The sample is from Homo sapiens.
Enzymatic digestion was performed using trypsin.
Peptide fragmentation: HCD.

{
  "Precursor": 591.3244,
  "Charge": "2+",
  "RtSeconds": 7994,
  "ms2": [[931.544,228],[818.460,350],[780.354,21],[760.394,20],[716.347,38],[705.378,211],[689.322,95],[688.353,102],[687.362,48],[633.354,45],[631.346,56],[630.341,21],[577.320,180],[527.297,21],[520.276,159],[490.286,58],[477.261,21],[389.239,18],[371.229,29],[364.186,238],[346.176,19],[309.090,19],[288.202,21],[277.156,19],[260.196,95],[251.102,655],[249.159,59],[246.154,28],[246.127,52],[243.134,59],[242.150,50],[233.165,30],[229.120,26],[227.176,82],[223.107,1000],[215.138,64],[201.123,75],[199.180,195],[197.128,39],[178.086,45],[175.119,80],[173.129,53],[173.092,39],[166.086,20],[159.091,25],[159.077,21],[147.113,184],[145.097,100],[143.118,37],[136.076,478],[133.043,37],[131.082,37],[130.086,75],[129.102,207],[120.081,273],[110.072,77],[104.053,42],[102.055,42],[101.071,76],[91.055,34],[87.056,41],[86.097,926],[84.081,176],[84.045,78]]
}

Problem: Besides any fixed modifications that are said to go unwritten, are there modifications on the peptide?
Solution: Negative.

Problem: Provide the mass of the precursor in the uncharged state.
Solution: 1180.634 Da. Working: subtract the proton mass 1.00728 from the m/z, then multiply by 2.

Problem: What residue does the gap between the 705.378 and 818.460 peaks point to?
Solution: The gap comes to 113.082. The residue that fits is leucine or isoleucine (L/I), residue mass 113.084.

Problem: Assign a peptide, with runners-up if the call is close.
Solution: SYLLQSTELK (confident)

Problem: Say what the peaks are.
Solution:
84.045 immonium E-H2O
84.081 immonium K-NH3
86.097 immonium L/I
101.071 immonium Q
102.055 immonium E
129.102 y1-H2O
130.086 y1-NH3
136.076 immonium Y
147.113 y1
199.180 internal LL-CO
215.138 internal EL-CO
223.107 a2
227.176 internal LL
242.150 internal LQ
243.134 internal EL
249.159 internal YL-CO
251.102 b2
260.196 y2
277.156 internal YL
346.176 b3-H2O
364.186 b3
371.229 y3-H2O
389.239 y3
490.286 y4
577.320 y5
687.362 y6-H2O
688.353 y6-NH3
705.378 y6
818.460 y7
931.544 y8

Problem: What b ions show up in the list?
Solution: b2 and b3.

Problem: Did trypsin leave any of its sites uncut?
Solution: Missed sites: 0.

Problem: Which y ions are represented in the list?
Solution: y1, y2, y3, y4, y5, y6, y7 and y8.